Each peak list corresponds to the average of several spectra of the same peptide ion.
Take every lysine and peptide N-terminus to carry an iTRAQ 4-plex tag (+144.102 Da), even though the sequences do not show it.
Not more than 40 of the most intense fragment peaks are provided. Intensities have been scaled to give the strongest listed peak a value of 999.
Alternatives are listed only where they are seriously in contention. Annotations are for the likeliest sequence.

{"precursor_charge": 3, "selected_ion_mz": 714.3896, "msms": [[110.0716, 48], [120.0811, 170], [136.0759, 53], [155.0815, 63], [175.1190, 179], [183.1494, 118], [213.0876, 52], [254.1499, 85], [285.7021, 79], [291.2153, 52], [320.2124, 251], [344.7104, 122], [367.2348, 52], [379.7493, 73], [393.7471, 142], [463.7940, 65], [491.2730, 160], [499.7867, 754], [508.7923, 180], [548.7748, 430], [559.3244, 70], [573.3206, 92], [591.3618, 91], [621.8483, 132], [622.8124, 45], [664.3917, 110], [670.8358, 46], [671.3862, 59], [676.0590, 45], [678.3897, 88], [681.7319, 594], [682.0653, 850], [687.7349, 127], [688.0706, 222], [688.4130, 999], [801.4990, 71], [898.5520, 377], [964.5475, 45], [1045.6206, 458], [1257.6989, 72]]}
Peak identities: y1 +R (175.12), y5 (591.36), y6 +P (688.41), y6++ (344.71), y7 +I (801.50), y8 +P (898.55), y9 +F (1045.62), y11 +PD (1257.70), b3++ +RIR (285.70), b7++ (548.77), b9++ +FP (670.84), y6-NH3 (671.39), b4-H3PO4++ (320.21), b5-H3PO4++ (393.75), b7-H3PO4++ (499.79), b8-H3PO4++ (573.32), b9-H3PO4++ (621.85), b10-H3PO4++ (678.39), parent-H3PO4+++ (681.73), internal PG (155.08), internal PD (213.09), internal PGV (254.15), internal IPGV (367.23), immonium F (120.08), parent-H3PO4+++ isotope (682.07)
Possible peptides: {"RIRS[Phospho]FPDFPIPGVLFR": "confident, 99%"}
Calculated mass: 2140.1469 Da
Cleavages seen: 8 of 15
Protein's organism: Mus musculus
Order taken from the database: R1-R3, S4-F5, P6-D7, G12-F15

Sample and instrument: In terms of species, the sample is from Mus musculus. Dissociation method: HCD.